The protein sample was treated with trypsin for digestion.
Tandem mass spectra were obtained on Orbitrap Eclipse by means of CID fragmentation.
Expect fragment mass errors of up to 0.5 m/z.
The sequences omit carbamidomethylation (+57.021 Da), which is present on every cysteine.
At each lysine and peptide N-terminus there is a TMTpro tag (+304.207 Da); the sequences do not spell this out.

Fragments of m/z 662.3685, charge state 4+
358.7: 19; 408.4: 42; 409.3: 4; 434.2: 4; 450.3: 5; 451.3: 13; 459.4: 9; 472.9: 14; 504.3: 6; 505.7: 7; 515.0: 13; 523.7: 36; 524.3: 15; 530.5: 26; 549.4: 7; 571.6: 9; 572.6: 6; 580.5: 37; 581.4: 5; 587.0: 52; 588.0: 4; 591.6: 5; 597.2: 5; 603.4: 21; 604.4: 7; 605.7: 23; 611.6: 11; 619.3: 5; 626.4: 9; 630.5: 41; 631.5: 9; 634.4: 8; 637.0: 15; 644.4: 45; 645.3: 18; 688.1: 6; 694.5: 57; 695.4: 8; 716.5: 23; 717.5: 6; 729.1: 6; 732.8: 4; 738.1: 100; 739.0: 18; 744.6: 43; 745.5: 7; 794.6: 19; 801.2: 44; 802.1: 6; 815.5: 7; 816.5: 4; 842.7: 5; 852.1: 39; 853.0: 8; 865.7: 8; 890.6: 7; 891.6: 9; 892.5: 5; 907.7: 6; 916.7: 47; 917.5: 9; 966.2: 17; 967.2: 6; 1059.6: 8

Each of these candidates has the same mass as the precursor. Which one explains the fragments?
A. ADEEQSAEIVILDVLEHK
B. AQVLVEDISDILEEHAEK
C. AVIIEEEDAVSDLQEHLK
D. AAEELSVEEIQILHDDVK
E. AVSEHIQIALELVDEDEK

Candidate B. Number of matched b and y ions: 4 for A, 19 for B, 3 for C, 6 for D and 6 for E.

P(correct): 0.99
Peak identities:
738.1 y10 2+
694.5 y9 2+
916.7 y13 2+
644.4 y14 3+
801.2 b12 2+
744.6 b11 2+
630.5 b9 2+
852.1 y12 2+
580.5 y2
523.7 y6 2+
716.5 b4
603.4 b3
794.6 y11 2+
966.2 y14 2+
637.0 y8 2+
451.3 y1
611.6 y13 3+
459.4 y5 2+
634.4 y3-NH3
865.7 b13 2+
1059.6 b7
815.5 b5
604.4 b3 isotope
688.1 b10 2+
717.5 b4 isotope
504.3 b2
581.4 y2 isotope
816.5 b5 isotope